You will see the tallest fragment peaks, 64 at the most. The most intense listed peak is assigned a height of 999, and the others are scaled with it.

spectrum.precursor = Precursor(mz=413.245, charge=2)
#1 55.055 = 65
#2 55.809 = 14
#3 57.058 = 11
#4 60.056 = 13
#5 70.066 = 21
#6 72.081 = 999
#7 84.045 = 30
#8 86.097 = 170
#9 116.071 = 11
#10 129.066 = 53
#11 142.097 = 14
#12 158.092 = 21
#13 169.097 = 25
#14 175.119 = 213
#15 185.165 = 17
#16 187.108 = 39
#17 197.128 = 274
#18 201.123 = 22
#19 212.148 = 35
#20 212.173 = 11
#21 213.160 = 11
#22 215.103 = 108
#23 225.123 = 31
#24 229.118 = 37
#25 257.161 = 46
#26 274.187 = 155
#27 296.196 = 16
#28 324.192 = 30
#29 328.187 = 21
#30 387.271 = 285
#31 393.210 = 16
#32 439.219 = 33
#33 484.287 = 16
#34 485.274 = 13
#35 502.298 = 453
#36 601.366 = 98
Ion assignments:
72.08: immonium V
84.05: a1
86.10: immonium L/I
158.09: y1-NH3
175.12: y1
185.17: internal-IV-CO
187.11: internal-VD-CO
197.13: a2
201.12: internal-DL-CO
213.16: internal-IV
215.10: internal-VD
225.12: b2
229.12: internal-DL
257.16: y2-NH3
274.19: y2
296.20: a3
324.19: b3
328.19: internal-IVD
387.27: y3
439.22: b4
484.29: y4-H2O
485.27: y4-NH3
502.30: y4
601.37: y5
Candidate peptides:
1) [Gln->pyro-Glu]-QIVDLVR [99%]
Calculated mass: 824.4756 Da | Explained intensity: 92% | Backbone bonds with an ion: 5 of 6 | Protein: Glutamate--tRNA ligase (gltX, A0ABM9N0E0) | Order not fixed by the main ion series: Q1-I2

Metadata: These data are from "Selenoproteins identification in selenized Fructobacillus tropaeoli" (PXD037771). The sample is from Fructobacillus tropaeoli. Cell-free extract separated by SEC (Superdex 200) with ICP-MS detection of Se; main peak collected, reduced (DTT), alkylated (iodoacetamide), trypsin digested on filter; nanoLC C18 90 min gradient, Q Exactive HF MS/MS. Conditions of this sample: strain: CRL 2034; material: cell-free extract; medium: MRSf; time: 24 h growth; extract: size-exclusion chromatography selenium peak fraction, trypsin digest. The digestion used trypsin. The peptide ions were fragmented by HCD; the mass spectrometer was Q Exactive HF.